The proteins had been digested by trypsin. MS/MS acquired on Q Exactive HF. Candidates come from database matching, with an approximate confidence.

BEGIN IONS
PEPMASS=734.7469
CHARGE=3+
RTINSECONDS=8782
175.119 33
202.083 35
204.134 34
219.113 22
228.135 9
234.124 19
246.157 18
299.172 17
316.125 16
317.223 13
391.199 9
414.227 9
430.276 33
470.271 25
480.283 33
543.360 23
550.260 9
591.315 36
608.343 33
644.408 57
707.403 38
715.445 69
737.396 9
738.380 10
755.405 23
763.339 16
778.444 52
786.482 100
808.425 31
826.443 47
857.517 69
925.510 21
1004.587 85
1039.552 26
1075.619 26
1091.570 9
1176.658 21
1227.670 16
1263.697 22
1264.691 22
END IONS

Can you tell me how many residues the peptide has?
Peptide length = 23 residues.

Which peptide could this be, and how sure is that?
QNGLATLGAISTAFAAATLIAAR [confident]

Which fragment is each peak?
175.119 y1; 219.113 int. AF; 246.157 y2; 391.199 int. TAFA; 430.276 y4; 543.360 y5; 644.408 y6; 715.445 y7; 737.396 b8-H2O; 738.380 b8-NH3; 755.405 b8; 786.482 y8; 808.425 b9-H2O; 826.443 b9; 857.517 y9; 1004.587 y10; 1075.619 y11; 1263.697 y13; 1264.691 y13 M+1